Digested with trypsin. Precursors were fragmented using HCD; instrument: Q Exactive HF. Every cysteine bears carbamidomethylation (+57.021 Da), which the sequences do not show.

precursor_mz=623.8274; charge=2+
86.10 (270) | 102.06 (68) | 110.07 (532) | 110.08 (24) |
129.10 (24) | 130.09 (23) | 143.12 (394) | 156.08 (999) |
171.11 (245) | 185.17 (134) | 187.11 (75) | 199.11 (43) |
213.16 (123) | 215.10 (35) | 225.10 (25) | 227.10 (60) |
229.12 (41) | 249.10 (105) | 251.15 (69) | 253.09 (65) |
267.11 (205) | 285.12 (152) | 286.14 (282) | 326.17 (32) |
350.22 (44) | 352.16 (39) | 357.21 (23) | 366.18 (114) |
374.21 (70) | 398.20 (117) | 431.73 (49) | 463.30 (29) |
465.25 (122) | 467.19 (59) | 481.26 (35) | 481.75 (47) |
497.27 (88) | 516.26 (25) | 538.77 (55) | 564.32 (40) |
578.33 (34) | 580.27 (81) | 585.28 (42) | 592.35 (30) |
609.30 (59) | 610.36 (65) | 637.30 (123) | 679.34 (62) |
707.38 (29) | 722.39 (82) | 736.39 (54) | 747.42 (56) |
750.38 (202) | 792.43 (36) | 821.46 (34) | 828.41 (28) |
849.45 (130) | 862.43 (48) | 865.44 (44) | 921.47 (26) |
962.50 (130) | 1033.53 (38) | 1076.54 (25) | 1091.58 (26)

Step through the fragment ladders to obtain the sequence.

The precursor appears at m/z 623.8274 with charge 2+; its neutral mass is 1245.640 Da.

y-ion ladder, read starting at the C-terminus, from H2O plus a proton (19.018):
y1 156.08: +137.06 = H
y2 285.12: +129.04 = E
y3 398.20: +113.08 = L/I
y4 497.27: +99.07 = V
y5 610.36: +113.09 = L/I
y6 747.42: +137.06 = H
y7 862.43: +115.01 = D
y9 1076.54: +214.11 = a gap that fits D + V (order open)
Beyond the last y ion, up to the whole peptide (MH+): 170.11 = a gap that fits A + V, or G + L/I (order open)

b series, N-terminal end first, starting from the mass of a proton (1.007):
b2 171.11: +170.10 = a gap that fits A + V, or G + L/I (order open)
b3 286.14: +115.03 = D
b? 637.30: +351.16 = a stretch that the mass alone does not identify
b? 750.38: +113.08 = L/I
b? 849.45: +99.07 = V
b? 1091.58: +242.13 = a gap that fits E + L/I, or K + N (order open)
From: last b ion; to: whole peptide (MH+ - H2O); difference: 137.06 = H

Between the cleavages of b 286.14 and y 862.43, by the precursor mass: 99.08 = V

These singly charged ions give only part of the sequence: {170.10}DVDHLVLEH. L stands for leucine or isoleucine, which have the same mass.

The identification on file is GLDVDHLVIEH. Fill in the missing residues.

- GL: calculated 170.106, observed 170.10
Whole peptide: calculated 1245.635 Da, measured 1245.640.

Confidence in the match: 0.99
Peak assignments: 86.10 is immonium L/I | 102.06 is immonium E | 110.07 is immonium H | 143.12 is a2 | 156.08 is y1 | 171.11 is b2 | 185.17 is internal LV-CO | 187.11 is internal DV-CO | 213.16 is internal LV | 215.10 is internal DV | 225.10 is internal DH-CO | 229.12 is internal LD | 251.15 is internal HL | 253.09 is internal DH | 267.11 is y2-H2O | 285.12 is y2 | 286.14 is b3 | 350.22 is internal HLV | 352.16 is internal VDH | 366.18 is internal DHL | 374.21 is y6 2+ | 398.20 is y3 | 431.73 is y7 2+ | 463.30 is internal HLVI | 465.25 is internal VDHL | 467.19 is internal DVDH | 481.26 is y8 2+ | 497.27 is y4 | 538.77 is y9 2+ | 592.35 is y5-H2O | 609.30 is a6 | 610.36 is y5 | 637.30 is b6 | 722.39 is a7 | 747.42 is y6 | 750.38 is b7 | 821.46 is a8 | 849.45 is b8 | 862.43 is y7 | 1076.54 is y9 | 1091.58 is b10